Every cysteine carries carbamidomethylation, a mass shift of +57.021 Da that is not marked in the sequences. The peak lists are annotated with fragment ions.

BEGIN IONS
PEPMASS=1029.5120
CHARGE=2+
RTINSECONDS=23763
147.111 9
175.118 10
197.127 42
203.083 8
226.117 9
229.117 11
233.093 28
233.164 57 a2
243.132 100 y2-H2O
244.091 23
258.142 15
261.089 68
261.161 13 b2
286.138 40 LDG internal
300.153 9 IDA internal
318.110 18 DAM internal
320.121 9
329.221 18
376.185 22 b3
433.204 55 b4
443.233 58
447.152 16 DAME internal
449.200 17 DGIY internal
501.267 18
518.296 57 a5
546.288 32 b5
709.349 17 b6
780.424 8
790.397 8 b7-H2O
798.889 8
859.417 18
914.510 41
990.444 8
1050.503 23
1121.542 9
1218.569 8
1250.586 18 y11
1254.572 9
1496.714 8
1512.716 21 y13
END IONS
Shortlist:
  FLDGIYVSNKETIDAMEI	0.90
PTMs: none; Monoisotopic mass: 2057.0027 Da; Bond coverage: 6 of 17; Precursor neutral mass: 2057.009 Da; Residues whose order the peaks leave open: F1-L2, S8-I18

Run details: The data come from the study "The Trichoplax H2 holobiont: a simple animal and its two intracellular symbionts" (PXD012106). Source organism: Trichoplax sp. H2. Sample details: material: whole animals. Digest: trypsin. Fragmentation was carried out by HCD, with Q Exactive as the instrument.